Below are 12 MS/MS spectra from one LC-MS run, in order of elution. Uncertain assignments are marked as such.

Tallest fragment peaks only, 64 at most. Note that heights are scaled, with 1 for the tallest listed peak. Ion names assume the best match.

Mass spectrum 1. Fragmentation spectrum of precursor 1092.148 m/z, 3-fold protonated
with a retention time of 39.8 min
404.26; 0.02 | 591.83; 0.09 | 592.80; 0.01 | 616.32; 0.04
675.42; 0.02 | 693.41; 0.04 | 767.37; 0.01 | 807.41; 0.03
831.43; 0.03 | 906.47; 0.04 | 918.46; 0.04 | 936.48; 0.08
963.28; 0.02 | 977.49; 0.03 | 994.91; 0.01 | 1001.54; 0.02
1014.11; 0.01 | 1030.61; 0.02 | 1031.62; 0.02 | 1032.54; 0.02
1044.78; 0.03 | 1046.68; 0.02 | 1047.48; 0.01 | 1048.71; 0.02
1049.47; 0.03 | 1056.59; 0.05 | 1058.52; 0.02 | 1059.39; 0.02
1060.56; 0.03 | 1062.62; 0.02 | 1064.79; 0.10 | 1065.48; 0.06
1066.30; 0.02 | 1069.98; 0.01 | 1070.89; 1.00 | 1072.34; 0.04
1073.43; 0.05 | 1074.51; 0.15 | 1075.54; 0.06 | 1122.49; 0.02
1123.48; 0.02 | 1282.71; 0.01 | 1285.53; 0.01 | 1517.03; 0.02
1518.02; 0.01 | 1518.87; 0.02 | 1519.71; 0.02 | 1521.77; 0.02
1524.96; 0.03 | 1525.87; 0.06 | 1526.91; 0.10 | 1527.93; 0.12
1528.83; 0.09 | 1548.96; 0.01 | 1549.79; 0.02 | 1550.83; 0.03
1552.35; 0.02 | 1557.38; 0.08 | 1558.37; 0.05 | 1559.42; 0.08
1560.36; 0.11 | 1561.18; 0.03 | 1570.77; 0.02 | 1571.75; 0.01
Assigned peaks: 1065.48 -> y13; 1122.49 -> y14 +G; 591.83 -> b9++; 807.41 -> b6-NH3; 1049.47 -> b8-H2O; 1066.30 -> y13 iso1; 1123.48 -> y14 iso1
Hits:
  [TMTpro]-SGNFGGSRN[Deamidated]M[Oxidation]GGPYGGGNYGPGGSGGSGGYGGR selected as M+1 [50%]
  [TMTpro]-SGNFGGSRNM[Oxidation]GGPYGGGN[Deamidated]YGPGGSGGSGGYGGR selected as M+1 [35%]

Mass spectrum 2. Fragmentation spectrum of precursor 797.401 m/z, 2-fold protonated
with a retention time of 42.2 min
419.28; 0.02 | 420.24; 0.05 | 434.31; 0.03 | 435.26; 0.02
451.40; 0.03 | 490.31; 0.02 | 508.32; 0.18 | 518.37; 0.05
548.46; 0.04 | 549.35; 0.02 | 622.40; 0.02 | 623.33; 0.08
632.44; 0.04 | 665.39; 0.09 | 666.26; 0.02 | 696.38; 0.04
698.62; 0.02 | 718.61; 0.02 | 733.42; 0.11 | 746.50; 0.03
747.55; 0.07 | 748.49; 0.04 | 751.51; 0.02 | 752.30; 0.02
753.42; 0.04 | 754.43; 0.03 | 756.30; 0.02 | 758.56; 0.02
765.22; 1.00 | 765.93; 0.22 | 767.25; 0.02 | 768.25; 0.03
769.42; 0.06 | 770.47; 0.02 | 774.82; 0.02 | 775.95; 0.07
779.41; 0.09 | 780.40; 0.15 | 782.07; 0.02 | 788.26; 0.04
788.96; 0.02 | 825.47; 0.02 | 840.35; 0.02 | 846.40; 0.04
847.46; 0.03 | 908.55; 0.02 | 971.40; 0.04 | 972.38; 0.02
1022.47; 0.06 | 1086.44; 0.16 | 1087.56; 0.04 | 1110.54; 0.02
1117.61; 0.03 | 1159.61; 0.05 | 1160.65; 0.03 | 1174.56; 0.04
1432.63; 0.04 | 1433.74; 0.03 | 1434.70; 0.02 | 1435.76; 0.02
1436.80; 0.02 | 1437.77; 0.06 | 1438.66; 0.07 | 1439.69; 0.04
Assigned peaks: 451.40 -> y1 +K[TMTpro]; 508.32 -> y2 +G; 623.33 -> y3 +N[Deamidated]; 1174.56 -> y8; 420.24 -> b1 +[TMTpro]-D; 622.40 -> b3 +AM; 769.42 -> b4 +M[Oxidation]; 840.35 -> b5 +A; 971.40 -> b6 +M; 1086.44 -> b7 +N[Deamidated]; 434.31 -> y1-NH3; 490.31 -> y2-H2O; 770.47 -> b4 iso1; 1087.56 -> b7 iso1
Hits:
  [TMTpro]-DAMM[Oxidation]AMN[Deamidated]GK[TMTpro] [98%]

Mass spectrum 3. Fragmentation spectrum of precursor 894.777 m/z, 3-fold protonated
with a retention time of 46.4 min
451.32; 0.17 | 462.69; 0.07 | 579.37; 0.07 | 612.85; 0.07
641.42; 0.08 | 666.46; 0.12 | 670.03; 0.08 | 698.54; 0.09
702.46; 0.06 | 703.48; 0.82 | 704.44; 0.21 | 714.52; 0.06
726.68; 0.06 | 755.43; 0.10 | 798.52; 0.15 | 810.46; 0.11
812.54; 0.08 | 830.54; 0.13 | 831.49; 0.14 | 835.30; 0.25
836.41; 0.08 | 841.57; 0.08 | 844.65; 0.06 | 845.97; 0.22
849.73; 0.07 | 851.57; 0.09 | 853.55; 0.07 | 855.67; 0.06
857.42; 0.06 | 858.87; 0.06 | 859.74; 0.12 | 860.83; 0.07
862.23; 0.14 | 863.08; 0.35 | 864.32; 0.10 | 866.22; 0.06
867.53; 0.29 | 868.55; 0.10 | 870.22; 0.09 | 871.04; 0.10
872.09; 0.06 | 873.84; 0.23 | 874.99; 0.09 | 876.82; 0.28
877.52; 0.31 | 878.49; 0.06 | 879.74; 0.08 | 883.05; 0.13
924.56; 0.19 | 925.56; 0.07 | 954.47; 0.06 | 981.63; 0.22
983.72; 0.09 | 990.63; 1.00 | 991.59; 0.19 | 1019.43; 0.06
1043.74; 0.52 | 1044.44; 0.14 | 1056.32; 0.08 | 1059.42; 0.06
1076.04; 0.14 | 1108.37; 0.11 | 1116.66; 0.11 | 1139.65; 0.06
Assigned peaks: 451.32 -> y1 +K[TMTpro]; 579.37 -> y2 +Q; 666.46 -> y3 +S; 810.46 -> y5 +GS; 867.53 -> y6 +G; 924.56 -> y7 +G; 612.85 -> y11++; 641.42 -> y12++ +G; 670.03 -> y13++ +G; 698.54 -> y14++ +G; 755.43 -> y16++ +GG; 812.54 -> y18++ +GG; 870.22 -> y19++ +D; 990.63 -> y22++ +PSG; 703.48 -> b4; 844.65 -> b18++; 871.04 -> b19-H2O++; 1043.74 -> b24-H2O++; 1116.66 -> b9 or b25++; 704.44 -> b4 iso1; 868.55 -> y6 iso1; 925.56 -> y7 iso1
Hits:
  [TMTpro]-IN[Deamidated]GIPSGDGGGGGGGGN[Deamidated]GAGGGSSQK[TMTpro] [85%]

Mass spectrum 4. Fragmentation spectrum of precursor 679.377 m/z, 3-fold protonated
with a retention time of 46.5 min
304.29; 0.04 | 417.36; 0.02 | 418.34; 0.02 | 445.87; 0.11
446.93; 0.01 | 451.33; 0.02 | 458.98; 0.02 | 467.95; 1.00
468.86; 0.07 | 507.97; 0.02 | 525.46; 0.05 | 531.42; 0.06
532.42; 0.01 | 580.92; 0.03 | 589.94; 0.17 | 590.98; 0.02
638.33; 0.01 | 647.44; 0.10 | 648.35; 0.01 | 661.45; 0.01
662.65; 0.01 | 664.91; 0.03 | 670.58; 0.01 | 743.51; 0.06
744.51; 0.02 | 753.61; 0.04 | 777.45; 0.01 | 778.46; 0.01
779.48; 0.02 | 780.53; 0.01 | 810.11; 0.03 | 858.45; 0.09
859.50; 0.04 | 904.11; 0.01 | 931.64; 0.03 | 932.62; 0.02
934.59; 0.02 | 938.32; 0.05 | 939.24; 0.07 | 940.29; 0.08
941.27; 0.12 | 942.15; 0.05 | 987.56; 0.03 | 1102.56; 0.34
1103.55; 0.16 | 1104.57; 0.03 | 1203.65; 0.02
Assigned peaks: 304.29 -> y2++ +K[TMTpro]R; 417.36 -> y4++ +PE; 934.59 -> y5 +T; 467.95 -> y5++; 525.46 -> y6++ +N[Deamidated]; 589.94 -> y7++ +E; 647.44 -> y8++ +D; 753.61 -> y10++ +PD; 810.11 -> y11++ +L; 418.34 -> b1 +[TMTpro]-L; 531.42 -> b2 +L; 743.51 -> b4 +PD; 858.45 -> b5 +D; 987.56 -> b6 +E; 1102.56 -> b7 +N[Deamidated]; 1203.65 -> b8 +T; 931.64 -> b11++ +PEK[TMTpro]; 580.92 -> y7-H2O++; 532.42 -> b2 iso1; 744.51 -> b4 iso1; 859.50 -> b5 iso1; 1103.55 -> b7 iso1
Hits:
  [TMTpro]-LLPDDEN[Deamidated]TPEK[TMTpro]R [99%]

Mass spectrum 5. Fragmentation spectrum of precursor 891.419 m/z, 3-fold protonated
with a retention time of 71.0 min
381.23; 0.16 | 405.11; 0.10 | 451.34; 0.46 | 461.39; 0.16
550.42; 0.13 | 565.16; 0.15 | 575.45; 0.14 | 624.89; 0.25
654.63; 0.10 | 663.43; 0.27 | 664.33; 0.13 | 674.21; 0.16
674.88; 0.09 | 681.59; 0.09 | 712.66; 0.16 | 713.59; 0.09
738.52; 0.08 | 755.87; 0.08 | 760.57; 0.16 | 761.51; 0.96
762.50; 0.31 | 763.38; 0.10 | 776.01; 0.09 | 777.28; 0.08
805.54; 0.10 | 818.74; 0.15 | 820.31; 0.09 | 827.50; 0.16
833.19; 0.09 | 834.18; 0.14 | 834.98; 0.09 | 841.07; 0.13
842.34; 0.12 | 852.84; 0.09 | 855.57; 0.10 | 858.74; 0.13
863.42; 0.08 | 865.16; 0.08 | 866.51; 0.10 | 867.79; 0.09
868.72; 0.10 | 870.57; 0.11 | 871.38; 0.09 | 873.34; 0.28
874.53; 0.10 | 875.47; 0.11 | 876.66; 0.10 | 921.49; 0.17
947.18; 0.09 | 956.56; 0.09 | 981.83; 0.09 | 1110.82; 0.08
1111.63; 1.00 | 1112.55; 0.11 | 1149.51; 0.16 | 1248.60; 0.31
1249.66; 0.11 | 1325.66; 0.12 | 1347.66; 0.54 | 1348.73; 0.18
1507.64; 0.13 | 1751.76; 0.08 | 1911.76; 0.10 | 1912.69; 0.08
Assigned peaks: 451.34 -> y1 +K[TMTpro]; 550.42 -> y2 +V; 761.51 -> y4 +PN; 381.23 -> y4++; 921.49 -> y5 +C[Carbamidomethyl]; 461.39 -> y5++; 1325.66 -> y8 +C[Carbamidomethyl]DE; 663.43 -> y8++; 981.83 -> y13++; 1110.82 -> y15++ +QM; 1149.51 -> b6; 575.45 -> b6++; 1248.60 -> b7 +V; 1347.66 -> b8 +V; 674.21 -> b8++; 1507.64 -> b9 +C[Carbamidomethyl]; 1751.76 -> b11 +DE; 1911.76 -> b12 +C[Carbamidomethyl]; 956.56 -> b12++; 1111.63 -> b15++ +PNV; 875.47 -> b4-NH3; 858.74 -> precursor-H3PO4+++; 1348.73 -> b8 iso1; 1912.69 -> b12 iso1
Hits:
  [TMTpro]-FQMT[Phospho]QEVVC[Carbamidomethyl]DEC[Carbamidomethyl]PNVK[TMTpro] [90%]

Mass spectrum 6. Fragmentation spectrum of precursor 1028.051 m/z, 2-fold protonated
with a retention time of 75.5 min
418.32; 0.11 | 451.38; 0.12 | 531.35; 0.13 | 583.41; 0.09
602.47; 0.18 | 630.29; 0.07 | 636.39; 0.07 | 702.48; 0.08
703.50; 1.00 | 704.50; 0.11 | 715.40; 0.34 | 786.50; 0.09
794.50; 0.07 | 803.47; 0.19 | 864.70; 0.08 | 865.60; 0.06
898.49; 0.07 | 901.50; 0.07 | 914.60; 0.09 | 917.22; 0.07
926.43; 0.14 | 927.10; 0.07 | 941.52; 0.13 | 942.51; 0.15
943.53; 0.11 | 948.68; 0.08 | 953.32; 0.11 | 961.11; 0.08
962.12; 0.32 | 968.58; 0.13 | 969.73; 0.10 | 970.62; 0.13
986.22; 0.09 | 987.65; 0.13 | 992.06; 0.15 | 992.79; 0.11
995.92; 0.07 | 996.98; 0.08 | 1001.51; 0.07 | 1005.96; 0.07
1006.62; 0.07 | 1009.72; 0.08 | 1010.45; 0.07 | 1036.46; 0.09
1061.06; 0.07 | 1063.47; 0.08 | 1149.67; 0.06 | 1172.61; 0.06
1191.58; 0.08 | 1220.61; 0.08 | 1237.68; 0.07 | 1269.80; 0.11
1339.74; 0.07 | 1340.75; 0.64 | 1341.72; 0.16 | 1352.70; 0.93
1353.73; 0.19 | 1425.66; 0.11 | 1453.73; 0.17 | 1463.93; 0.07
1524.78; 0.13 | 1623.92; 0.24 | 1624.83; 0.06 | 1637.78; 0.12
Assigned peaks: 715.40 -> y7; 786.50 -> y8 +A; 901.50 -> y9 +D; 1352.70 -> y13; 1453.73 -> y14 +T; 1524.78 -> y15 +A; 1637.78 -> y16 +L; 418.32 -> b1 +[TMTpro]-I; 602.47 -> b3 +LA; 703.50 -> b4 +T; 1269.80 -> b9; 1340.75 -> b10 +A; 1623.92 -> b13 +PSV; 1237.68 -> y12-H2O; 531.35 -> y5 or b2; 704.50 -> b4 iso1; 1341.72 -> b10 iso1; 1353.73 -> y13 iso1; 1624.83 -> b13 iso1
Hits:
  [TMTpro]-ILATPPQEDAPSVDIAN [99%]

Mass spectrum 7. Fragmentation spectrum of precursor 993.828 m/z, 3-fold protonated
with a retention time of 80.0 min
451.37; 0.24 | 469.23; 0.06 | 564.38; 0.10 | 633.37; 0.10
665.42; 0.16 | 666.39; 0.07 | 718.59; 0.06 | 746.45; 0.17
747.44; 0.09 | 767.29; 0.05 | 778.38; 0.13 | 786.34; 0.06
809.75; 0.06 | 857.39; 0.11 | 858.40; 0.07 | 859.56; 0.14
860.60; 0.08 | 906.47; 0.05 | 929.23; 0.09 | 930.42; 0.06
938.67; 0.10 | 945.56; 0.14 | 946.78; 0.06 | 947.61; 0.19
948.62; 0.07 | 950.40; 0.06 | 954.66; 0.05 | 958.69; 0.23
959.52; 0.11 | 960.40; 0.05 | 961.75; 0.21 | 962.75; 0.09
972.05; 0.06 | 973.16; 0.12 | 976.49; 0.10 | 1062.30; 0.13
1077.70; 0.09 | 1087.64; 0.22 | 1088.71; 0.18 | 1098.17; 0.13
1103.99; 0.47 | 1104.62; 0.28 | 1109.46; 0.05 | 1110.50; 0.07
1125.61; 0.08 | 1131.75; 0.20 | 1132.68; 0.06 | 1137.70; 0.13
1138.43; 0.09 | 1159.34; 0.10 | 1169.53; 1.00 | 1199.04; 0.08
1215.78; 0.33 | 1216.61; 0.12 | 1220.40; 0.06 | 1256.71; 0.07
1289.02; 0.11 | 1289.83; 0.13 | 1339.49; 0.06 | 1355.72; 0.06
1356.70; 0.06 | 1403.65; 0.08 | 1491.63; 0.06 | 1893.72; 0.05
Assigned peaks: 469.23 -> y3 +FFR; 786.34 -> y6 +SDD; 857.39 -> y7 +A; 1109.46 -> y9 +N[Deamidated]H; 633.37 -> b4; 746.45 -> b5 +I; 859.56 -> b6 +I; 958.69 -> b7 +V; 1087.64 -> b8 +E; 1062.30 -> b18++; 1199.04 -> b21++ +ASD; 1403.65 -> b24++ +DFF; 976.49 -> y8-H2O; 747.44 -> b5 iso1; 858.40 -> y7 iso1; 860.60 -> b6 iso1; 959.52 -> b7 iso1; 1088.71 -> b8 iso1
Hits:
  [TMTpro]-TVAGIIVEPIQSEGGDN[Deamidated]HASDDFFR [85%]

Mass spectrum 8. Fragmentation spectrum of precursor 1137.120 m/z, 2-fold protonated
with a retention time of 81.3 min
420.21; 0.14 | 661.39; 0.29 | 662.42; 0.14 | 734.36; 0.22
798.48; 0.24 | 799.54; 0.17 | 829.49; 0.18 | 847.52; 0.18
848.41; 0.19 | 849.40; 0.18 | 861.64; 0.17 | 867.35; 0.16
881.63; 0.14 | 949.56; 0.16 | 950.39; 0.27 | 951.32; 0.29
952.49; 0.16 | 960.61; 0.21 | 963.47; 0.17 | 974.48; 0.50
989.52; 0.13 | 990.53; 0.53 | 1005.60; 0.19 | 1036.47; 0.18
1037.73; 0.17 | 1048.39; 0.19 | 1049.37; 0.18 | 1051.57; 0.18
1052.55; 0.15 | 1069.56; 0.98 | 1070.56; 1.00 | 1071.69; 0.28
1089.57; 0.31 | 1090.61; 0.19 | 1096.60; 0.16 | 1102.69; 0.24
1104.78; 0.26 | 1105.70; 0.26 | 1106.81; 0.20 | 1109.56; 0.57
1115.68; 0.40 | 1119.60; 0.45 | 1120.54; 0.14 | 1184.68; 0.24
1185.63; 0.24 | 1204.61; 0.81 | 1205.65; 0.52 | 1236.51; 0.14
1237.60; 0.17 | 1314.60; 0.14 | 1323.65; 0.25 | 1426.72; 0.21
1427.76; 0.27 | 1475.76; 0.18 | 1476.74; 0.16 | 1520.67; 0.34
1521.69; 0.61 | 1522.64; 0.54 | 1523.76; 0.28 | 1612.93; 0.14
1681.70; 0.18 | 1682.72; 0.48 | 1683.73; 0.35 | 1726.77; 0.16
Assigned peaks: 798.48 -> y8; 1069.56 -> y11 +GVD; 1184.68 -> y12 +N[Deamidated]; 1426.72 -> y14 +LE; 1612.93 -> y16 +SV; 420.21 -> b1 +[TMTpro]-D; 661.39 -> b3 +QL; 847.52 -> b5 +SV; 960.61 -> b6 +L; 1089.57 -> b7 +E; 1204.61 -> b8 +N[Deamidated]; 1475.76 -> b11 +GVD; 1051.57 -> y11-H2O; 829.49 -> b5-H2O; 662.42 -> b3 iso1; 1090.61 -> b7 iso1; 1205.65 -> b8 iso1; 1476.74 -> b11 iso1
Hits:
  [TMTpro]-DQLSVLEN[Deamidated]GVDIVVGTPGR [85%]

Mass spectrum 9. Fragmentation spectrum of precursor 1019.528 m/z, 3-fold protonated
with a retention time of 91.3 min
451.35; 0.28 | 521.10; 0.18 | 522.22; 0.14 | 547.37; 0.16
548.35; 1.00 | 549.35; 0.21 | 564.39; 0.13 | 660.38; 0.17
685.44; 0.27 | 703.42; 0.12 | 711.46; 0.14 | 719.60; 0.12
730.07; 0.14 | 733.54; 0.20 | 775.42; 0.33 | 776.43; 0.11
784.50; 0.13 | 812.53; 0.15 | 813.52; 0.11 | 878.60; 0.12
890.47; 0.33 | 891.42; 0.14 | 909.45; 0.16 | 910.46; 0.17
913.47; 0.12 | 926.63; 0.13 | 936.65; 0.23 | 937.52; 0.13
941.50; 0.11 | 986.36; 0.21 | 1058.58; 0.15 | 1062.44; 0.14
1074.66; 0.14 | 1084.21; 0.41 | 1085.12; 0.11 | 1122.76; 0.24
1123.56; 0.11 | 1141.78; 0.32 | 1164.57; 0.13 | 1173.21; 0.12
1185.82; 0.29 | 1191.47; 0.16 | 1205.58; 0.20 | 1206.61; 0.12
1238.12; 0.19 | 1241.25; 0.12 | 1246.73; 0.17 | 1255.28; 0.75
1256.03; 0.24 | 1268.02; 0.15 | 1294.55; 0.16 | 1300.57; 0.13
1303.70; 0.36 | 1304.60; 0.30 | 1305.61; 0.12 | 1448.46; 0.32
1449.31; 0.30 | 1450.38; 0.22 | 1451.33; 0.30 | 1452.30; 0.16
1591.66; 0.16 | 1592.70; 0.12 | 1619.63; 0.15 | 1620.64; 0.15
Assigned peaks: 451.35 -> y1 +K[TMTpro]; 548.35 -> y2 +P; 685.44 -> y3 +H; 784.50 -> y4 +V; 913.47 -> y5 +E; 1205.58 -> y7 +YE; 733.54 -> y9++ +FL; 1084.21 -> y16++; 1141.78 -> y17++ +N[Deamidated]; 547.37 -> b2 +[TMTpro]-IE; 660.38 -> b3 +I; 775.42 -> b4 +D; 890.47 -> b5 +N[Deamidated]; 1062.44 -> b7 +GD; 1191.47 -> b8 +E; 703.42 -> b10++ +LT; 1591.66 -> b12 +AD; 926.63 -> b14++ +FL; 1255.28 -> b19++; 1303.70 -> b20++ +P; 730.07 -> b11-H2O++; 1294.55 -> b20-H2O++; 549.35 -> y2 iso1; 776.43 -> b4 iso1; 891.42 -> b5 iso1; 1206.61 -> y7 iso1; 1592.70 -> b12 iso1
Hits:
  [TMTpro]-IEIDN[Deamidated]GDELTADFLYEEVHPK[TMTpro] [98%]

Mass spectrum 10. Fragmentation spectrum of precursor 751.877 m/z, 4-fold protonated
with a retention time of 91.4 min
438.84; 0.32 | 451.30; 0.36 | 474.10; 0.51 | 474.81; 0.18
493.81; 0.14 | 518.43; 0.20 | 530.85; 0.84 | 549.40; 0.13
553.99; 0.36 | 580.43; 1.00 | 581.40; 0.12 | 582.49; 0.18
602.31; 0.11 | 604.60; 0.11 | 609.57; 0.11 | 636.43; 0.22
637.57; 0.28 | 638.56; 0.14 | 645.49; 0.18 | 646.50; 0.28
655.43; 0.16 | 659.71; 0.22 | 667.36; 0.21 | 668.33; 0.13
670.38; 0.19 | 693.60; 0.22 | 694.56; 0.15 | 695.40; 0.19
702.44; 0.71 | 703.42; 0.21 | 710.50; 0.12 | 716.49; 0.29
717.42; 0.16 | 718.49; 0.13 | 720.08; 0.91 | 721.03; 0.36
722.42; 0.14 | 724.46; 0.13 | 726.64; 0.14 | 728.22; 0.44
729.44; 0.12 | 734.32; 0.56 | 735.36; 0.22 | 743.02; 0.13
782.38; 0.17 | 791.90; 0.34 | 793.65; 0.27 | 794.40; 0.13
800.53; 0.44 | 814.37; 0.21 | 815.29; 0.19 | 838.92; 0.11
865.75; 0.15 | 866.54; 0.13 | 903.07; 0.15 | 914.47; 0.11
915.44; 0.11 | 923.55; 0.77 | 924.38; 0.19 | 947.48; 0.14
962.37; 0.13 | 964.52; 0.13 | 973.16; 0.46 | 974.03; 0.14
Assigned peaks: 451.30 -> y1 +K[TMTpro]; 602.31 -> y2 +C[Trioxidation]; 800.53 -> y11++; 923.55 -> y13++ +DM; 973.16 -> y14++ +V; 734.32 -> y17+++ +AAL; 947.48 -> b6
Hits:
  [TMTpro]-DQQEAALVDMVNDGVEDLRC[Trioxidation]K[TMTpro] [70%]

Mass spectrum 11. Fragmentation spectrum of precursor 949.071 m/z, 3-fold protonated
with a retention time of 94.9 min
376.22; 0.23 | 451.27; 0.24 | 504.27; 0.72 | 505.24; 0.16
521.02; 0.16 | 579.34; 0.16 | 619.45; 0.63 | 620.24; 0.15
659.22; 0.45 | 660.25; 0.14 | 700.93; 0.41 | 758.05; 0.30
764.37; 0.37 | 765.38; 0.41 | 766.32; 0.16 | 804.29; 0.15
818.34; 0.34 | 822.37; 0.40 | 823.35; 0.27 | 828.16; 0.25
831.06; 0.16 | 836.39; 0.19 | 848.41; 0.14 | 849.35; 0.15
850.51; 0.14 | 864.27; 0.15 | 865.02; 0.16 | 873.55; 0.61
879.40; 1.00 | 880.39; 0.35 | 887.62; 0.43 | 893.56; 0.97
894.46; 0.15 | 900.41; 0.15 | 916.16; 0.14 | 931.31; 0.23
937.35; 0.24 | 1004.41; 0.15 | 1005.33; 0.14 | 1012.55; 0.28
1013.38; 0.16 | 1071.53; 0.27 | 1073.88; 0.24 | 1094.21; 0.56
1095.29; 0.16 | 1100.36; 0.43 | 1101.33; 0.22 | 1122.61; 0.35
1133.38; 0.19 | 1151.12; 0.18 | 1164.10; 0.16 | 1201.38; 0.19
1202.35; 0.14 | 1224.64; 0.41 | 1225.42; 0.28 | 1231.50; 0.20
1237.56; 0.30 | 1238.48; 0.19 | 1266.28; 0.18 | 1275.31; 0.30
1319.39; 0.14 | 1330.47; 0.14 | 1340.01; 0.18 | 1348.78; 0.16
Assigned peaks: 659.22 -> y6; 822.37 -> y7 +Y; 937.35 -> y8 +D; 1100.36 -> y9 +Y; 1201.38 -> y10 +T; 1330.47 -> y11 +E; 376.22 -> b1 +[TMTpro]-A; 504.27 -> b2 +Q; 764.37 -> b4 +PY; 879.40 -> b5 +D; 1237.56 -> b8 +PNF; 619.45 -> b8++; 700.93 -> b9++ +Y; 873.55 -> b12++ +DET; 1012.55 -> b14++ +YD; 1094.21 -> b15++ +Y; 1122.61 -> b16++ +G; 1151.12 -> b17++ +G; 1224.64 -> b18++ +F; 1275.31 -> b19++ +T; 1348.78 -> b20++ +M[Oxidation]; 804.29 -> y7-H2O; 505.24 -> b2 iso1; 660.25 -> y6 iso1; 823.35 -> y7 iso1; 880.39 -> b5 iso1; 1101.33 -> y9 iso1; 1202.35 -> y10 iso1; 1238.48 -> b8 iso1
Hits:
  [TMTpro]-AQPYDPNFYDETYDYGGFTM[Oxidation]M [85%]
  [TMTpro]-AQPYDPNFYDETYDYGGFTMM[Oxidation] [10%]

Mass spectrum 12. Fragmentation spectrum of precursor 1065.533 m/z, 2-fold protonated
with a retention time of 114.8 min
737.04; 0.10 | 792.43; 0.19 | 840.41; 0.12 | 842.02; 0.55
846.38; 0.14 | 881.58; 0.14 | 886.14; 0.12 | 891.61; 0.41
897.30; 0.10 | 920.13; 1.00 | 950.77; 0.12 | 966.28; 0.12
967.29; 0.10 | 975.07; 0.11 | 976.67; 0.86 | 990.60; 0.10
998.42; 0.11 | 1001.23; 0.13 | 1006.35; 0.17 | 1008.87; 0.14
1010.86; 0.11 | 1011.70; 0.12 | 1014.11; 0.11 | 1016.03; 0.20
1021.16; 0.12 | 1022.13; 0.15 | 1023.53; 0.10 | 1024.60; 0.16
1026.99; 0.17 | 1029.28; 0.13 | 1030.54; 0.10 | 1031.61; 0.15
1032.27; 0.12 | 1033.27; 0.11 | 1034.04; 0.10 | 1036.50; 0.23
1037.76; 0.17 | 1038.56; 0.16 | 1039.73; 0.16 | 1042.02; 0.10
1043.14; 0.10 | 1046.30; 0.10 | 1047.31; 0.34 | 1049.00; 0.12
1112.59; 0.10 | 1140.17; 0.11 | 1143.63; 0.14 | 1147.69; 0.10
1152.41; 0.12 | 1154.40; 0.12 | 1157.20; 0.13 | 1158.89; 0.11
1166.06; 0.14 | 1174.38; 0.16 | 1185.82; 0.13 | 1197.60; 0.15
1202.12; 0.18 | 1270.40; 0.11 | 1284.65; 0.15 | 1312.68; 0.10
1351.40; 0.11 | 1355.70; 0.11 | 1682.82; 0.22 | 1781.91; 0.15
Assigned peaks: 846.38 -> y8; 1024.60 -> b7; 1284.65 -> b9 +FI; 1355.70 -> b10 +A; 1682.82 -> b13 +DLV; 1781.91 -> b14 +V; 1006.35 -> b7-H2O
Hits:
  [TMTpro]-SGETEDTFIADLVVGLC[Carbamidomethyl] [90%]

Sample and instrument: Material from Homo sapiens was analysed. Proteins were digested with trypsin. Peptides were fragmented with CID and the spectra were recorded on Orbitrap Eclipse. Fragment masses are of low resolution, good to about 0.5 m/z.